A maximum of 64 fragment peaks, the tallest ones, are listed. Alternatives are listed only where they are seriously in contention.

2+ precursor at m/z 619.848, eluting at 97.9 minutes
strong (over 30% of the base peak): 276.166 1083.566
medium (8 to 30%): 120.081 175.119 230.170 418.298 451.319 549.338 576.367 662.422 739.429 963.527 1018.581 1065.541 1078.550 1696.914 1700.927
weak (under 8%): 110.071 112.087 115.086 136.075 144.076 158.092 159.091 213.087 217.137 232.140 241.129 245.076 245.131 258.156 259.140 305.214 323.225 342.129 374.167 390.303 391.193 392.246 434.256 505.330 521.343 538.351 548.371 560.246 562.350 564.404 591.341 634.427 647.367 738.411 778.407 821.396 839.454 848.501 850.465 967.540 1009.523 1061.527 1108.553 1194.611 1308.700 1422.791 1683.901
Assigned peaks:
y2	276.166
y1	175.119
b2	549.338
b1	418.298
b5	963.527
b3	662.422
tag ion	305.214
y2-NH3	259.140
a1	390.303
imm. W	159.091
y1-NH3	158.092
y6	821.396
a3	634.427
y4-NH3	560.246
y2-H2O	258.156
y3-NH3	374.167
y3	391.193
int. MI-CO	217.137
b4	848.501
imm. R-NH3	112.087
int. MI	245.131
a2	521.343
Suggested sequence: [TMTpro]-LMIWDTR
Confidence: 90%
Other candidates: [TMTpro]-IMIWDTR, 5%
I/L variants: identical fragment masses.
Intensity explained: 44% | Bond coverage: 6 of 6 | Measured neutral mass: 1237.681 Da | Stretches of unproven order: none

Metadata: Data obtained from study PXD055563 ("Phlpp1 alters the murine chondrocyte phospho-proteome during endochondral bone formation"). The sample is from Mus musculus. The sample: material: chondrocytes; extract: total protein (unenriched); fraction: 06. The proteins were cleaved with trypsin. The measurements were made on Orbitrap Fusion Lumos.